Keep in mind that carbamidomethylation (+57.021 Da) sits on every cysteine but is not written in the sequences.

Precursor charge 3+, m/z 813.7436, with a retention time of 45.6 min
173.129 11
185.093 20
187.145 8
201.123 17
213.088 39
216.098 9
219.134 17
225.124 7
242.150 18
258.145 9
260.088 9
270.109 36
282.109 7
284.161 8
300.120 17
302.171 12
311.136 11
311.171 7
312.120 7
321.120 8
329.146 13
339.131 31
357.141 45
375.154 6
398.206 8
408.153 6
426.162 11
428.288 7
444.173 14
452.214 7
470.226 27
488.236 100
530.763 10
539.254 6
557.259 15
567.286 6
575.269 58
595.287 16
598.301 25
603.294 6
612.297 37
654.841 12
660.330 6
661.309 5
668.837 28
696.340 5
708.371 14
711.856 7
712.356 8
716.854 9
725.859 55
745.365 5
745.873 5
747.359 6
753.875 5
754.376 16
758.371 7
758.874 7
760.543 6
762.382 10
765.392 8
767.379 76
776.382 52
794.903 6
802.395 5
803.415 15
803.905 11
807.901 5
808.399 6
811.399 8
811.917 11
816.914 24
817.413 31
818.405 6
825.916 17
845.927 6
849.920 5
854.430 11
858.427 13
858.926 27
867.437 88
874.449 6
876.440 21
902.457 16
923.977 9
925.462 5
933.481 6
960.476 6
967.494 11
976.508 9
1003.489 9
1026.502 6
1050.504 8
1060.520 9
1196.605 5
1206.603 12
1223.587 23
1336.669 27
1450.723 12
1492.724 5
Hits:
1. LQTDHIGHTGYINTVTISPDGSL: 99%
Formula: C106H167N29O37; Calculated monoisotopic mass: 2438.2078 Da; Precursor mass error: +0.5 ppm; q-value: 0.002; Source protein: Uncharacterized protein (FUG_LOCUS179154, A0A2H3H159); Termini: one end was not made by the enzyme; Residues whose order the peaks leave open: L1-Q2, T3-H5, P19-G21, S22-L23
What each peak is: y2 (219.134) | y5 (488.236) | y6 (575.269) | b2 (242.150) | b5 (595.287) | b6 (708.371) | b7 (765.392) | b8 (902.457) | b9 (1003.489) | b10 (1060.520) | b10^2+ (530.763) | b11 (1223.587) | b11^2+ (612.297) | b12 (1336.669) | b12^2+ (668.837) | b13 (1450.723) | b13^2+ (725.859) | b14^2+ (776.382) | b15^2+ (825.916) | b16^2+ (876.440) | b18^2+ (976.508) | y2-H2O (201.123) | y3-H2O (258.145) | y5-H2O (470.226) | y6-H2O (557.259) | b2-NH3 (225.124) | b11-H2O^2+ (603.294) | b12-NH3^2+ (660.330) | b13-H2O^2+ (716.854) | b14-H2O^2+ (767.379) | b15-H2O^2+ (816.914) | b15-NH3^2+ (817.413) | b16-H2O^2+ (867.437) | b17-H2O^2+ (923.977) | b18-H2O^2+ (967.494) | a5 (567.286) | internal-SP (185.093) | internal-PD (213.088) | internal-NT (216.098) | internal-DGS (260.088) | internal-PDG (270.109) | internal-SPD-H2O (282.109) | internal-TVT-H2O (284.161) | internal-SPD (300.120) | internal-TVT (302.171) | internal-SPDG (357.141)

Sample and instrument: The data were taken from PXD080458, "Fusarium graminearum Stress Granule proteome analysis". Organism of origin: Fusarium graminearum. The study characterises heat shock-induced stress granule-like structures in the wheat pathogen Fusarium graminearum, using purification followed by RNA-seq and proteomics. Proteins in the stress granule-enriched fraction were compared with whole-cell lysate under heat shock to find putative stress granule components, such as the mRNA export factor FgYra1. Sample details: extract: stress granule-enriched fraction. For digestion, trypsin was used. Measurements were performed with Q Exactive as the instrument.